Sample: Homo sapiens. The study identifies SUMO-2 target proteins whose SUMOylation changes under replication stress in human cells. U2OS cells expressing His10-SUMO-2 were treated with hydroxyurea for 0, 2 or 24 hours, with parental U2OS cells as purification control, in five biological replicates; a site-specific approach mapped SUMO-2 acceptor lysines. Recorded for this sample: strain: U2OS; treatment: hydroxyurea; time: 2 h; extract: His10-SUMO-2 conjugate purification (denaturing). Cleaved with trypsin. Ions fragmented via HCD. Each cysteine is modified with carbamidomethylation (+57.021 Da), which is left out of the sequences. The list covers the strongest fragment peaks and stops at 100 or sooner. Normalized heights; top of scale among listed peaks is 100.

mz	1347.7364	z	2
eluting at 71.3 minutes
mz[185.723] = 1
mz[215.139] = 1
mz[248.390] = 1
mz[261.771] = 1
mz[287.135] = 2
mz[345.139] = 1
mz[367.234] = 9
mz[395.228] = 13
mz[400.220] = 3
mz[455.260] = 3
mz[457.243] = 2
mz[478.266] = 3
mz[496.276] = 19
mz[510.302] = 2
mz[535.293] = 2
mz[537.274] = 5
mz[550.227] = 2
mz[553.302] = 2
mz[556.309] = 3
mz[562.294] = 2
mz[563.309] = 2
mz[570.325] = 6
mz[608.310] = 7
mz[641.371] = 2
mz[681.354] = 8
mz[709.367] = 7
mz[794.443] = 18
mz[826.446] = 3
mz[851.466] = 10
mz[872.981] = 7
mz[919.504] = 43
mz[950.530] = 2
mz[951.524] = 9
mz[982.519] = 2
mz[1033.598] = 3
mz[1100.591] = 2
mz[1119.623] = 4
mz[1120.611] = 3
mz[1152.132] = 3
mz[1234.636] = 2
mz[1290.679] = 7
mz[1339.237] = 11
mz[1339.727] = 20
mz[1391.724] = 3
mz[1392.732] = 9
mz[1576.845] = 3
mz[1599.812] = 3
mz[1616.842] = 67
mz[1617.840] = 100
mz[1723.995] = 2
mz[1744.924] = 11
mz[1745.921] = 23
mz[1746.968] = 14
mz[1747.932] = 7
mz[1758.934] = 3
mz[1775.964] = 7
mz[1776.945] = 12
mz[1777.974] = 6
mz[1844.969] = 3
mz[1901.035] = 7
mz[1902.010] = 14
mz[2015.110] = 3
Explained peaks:
m/z 537.274: y4
m/z 608.310: y5
m/z 709.367: y6
m/z 919.504: y8
m/z 1119.623: y10
m/z 1290.679: y12
m/z 1391.724: y13
m/z 1616.842: y15
m/z 1744.924: y16
m/z 872.981: y16(2+)
m/z 1901.035: y18
m/z 395.228: b4
m/z 496.276: b5
m/z 553.302: b6
m/z 681.354: b7
m/z 794.443: b8
m/z 851.466: b9
m/z 950.530: b10
m/z 1775.964: b18
m/z 1599.812: y15-17
m/z 478.266: b5-18
m/z 535.293: b6-18
m/z 1758.934: b18-17
m/z 367.234: a4
m/z 1339.237: parent-17(2+)
m/z 215.139: internal IT
m/z 287.135: internal TGQ
m/z 400.220: internal ITGQ
m/z 455.260: internal KPQT
m/z 1617.840: y15 13C
What it could be:
1. (-17.03)-QVAITGQLGVKPQTGNSIPLTATNFR (prob. 0.99)
Elemental formula: C119H196N34O37
Theoretical neutral mass: 2693.4501 Da
Bond coverage: 15 of 25
Protein: Nuclear factor related to kappa-B-binding protein (NFRKB, Q6P4R8)
Protein positions: 921-946
Measured neutral mass: 2693.458 Da
Order not shown by the fragments: Q1-I4, P12-Q13, G15-N16, S17-I18, P19-L20, T23-R26